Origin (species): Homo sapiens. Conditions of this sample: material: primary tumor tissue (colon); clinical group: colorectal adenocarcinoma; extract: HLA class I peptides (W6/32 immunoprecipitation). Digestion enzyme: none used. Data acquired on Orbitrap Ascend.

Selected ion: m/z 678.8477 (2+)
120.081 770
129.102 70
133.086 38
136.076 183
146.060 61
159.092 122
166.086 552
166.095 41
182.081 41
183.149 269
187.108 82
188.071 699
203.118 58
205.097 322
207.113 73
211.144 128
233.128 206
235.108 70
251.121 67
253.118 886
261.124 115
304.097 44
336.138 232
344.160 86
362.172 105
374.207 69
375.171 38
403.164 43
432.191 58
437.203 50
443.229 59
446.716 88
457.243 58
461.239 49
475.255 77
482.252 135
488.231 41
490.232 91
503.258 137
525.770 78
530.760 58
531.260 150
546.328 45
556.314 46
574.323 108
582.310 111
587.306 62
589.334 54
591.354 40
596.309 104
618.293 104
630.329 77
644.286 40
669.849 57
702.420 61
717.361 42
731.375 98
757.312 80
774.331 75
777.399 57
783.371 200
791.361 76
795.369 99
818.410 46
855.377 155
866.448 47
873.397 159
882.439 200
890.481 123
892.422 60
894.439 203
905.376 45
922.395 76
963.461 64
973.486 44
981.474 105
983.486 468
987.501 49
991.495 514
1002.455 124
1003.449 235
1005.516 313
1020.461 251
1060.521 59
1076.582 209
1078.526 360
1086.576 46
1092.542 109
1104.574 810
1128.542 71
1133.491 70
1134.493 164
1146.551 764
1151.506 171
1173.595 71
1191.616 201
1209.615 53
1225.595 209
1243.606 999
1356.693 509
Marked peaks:
166.086,y1+ +F
253.118,y2+ +S
783.371,y7+
882.439,y8+ +V
983.486,y9+ +T
1146.551,y10+ +Y
1243.606,y11+ +P
211.144,b2+ +LP
374.207,b3+ +Y
475.255,b4+ +T
574.323,b5+ +V
702.420,b6+ +K
890.481,b8+ +GM
1005.516,b9+ +D
503.258,b9++
1104.574,b10+ +V
1191.616,b11+ +S
596.309,b11++
235.108,y2-H2O+
1128.542,y10-H2O+
1225.595,y11-H2O+
457.243,b4-H2O+
556.314,b5-H2O+
987.501,b9-H2O+
1173.595,b11-H2O+
587.306,b11-H2O++
183.149,a2+
546.328,a5+
1076.582,a10+
1356.693,precursor+
187.108,internal-VS
233.128,internal-PY-CO
261.124,internal-PY
304.097,internal-GMD
344.160,internal-PYT-H2O
362.172,internal-PYT
403.164,internal-GMDV
432.191,internal-KGMD
461.239,internal-PYTV
589.334,internal-PYTVK
120.081,imm(F)
136.076,imm(Y)
Putative peptide: LPYTVKGMDVSF
Est. probability: 0.99
Modifications: none; Monoisotopic mass: 1355.6795 Da; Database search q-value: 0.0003; Protein's organism: Homo sapiens; Order taken from the database: G7-M8